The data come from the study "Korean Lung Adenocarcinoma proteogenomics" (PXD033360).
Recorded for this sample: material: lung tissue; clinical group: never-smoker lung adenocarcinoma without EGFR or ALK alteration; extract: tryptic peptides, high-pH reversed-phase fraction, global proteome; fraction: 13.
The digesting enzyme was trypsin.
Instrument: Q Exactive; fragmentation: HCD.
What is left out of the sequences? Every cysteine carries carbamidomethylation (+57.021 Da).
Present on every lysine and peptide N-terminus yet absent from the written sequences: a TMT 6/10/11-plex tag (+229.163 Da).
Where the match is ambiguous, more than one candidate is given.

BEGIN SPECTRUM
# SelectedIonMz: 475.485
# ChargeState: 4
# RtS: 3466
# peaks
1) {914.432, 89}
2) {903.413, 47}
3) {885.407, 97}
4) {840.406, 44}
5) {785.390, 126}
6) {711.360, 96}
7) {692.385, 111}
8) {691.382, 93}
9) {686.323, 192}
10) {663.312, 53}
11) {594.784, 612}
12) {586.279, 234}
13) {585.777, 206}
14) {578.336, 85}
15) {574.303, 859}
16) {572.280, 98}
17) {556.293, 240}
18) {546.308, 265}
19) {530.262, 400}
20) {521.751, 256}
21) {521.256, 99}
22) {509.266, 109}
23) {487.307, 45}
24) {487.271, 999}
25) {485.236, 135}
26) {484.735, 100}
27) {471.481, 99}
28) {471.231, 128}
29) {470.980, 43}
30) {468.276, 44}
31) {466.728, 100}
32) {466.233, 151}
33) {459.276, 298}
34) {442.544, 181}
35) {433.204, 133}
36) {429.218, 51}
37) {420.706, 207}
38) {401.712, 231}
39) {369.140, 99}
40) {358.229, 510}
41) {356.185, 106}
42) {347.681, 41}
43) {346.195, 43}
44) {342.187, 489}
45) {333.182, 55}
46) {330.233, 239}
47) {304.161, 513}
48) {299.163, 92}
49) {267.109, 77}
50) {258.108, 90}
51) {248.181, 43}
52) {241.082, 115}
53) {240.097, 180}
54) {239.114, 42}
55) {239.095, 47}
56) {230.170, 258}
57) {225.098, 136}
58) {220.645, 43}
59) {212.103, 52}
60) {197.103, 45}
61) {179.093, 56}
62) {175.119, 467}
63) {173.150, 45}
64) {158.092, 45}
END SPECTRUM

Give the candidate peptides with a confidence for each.
- QESHEQEVNREER, 99%

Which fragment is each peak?
158.092 -> y1-NH3; 175.119 -> y1; 197.103 -> internal-SH-CO; 225.098 -> internal-SH; 230.170 -> whole tag; 239.114 -> internal-HE-CO; 240.097 -> internal-EQ-H2O; 258.108 -> internal-EQ; 267.109 -> internal-HE; 304.161 -> y2; 330.233 -> a1; 356.185 -> b4 2+; 358.229 -> b1; 401.712 -> y6 2+; 420.706 -> b5 2+; 433.204 -> y3; 442.544 -> y10 3+; 459.276 -> a2; 466.233 -> y7 2+; 470.980 -> precursor-H2O 4+; 471.231 -> precursor-NH3 4+; 471.481 -> precursor-NH3 4+ iso1; 484.735 -> b6 2+; 487.271 -> b2; 521.256 -> y8-H2O 2+; 521.751 -> y8-NH3 2+; 530.262 -> y8 2+; 546.308 -> a3; 556.293 -> b3-H2O; 572.280 -> y4-NH3; 574.303 -> b3; 585.777 -> y9-H2O 2+; 586.279 -> y9-H2O 2+ iso1; 594.784 -> y9 2+; 663.312 -> y10 2+; 686.323 -> y5-NH3; 711.360 -> b4; 785.390 -> y6-NH3; 840.406 -> b5; 914.432 -> y7-NH3